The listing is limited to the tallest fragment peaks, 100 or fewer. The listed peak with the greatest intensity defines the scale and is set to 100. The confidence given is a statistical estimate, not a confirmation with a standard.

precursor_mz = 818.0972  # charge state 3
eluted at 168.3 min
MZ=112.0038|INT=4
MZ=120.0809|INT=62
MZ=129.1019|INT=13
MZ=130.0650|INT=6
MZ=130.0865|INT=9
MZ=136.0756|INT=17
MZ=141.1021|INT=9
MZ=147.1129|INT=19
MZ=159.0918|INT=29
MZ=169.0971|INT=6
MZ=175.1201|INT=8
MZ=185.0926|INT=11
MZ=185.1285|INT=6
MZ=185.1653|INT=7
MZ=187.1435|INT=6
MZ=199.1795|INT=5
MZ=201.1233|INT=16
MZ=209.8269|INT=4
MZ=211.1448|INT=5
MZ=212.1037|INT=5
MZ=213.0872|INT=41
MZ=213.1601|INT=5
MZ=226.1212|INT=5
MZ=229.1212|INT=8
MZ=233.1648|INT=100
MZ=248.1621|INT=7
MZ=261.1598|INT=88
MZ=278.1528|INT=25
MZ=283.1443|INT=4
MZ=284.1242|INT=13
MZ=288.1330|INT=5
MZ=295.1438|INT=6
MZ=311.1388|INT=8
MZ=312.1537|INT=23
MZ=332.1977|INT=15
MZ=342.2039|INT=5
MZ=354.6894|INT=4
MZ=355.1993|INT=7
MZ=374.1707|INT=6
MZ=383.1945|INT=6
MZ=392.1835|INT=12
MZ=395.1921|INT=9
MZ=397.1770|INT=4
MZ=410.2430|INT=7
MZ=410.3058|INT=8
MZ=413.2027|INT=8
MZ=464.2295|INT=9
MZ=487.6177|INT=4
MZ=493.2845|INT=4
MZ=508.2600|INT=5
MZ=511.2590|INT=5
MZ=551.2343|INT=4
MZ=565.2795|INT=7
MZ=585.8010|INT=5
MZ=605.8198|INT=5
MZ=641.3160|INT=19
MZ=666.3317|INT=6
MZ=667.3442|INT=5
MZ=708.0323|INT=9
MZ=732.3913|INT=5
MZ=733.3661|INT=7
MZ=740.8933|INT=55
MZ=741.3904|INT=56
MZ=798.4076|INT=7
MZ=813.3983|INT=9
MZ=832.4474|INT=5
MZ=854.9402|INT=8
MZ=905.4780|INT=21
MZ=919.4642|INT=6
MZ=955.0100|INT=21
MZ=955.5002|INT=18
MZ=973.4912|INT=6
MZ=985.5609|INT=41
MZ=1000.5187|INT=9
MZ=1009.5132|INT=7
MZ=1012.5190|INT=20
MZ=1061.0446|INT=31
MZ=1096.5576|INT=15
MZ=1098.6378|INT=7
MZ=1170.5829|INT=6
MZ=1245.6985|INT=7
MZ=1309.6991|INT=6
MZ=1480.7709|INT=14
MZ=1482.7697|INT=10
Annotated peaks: none made
Rank 1: unidentified
Observed mass: 2451.270 Da

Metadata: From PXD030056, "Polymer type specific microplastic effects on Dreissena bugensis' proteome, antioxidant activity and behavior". Sample: Dreissena rostriformis bugensis. Enzyme used for proteolysis: trypsin. Measured on Q Exactive HF-X.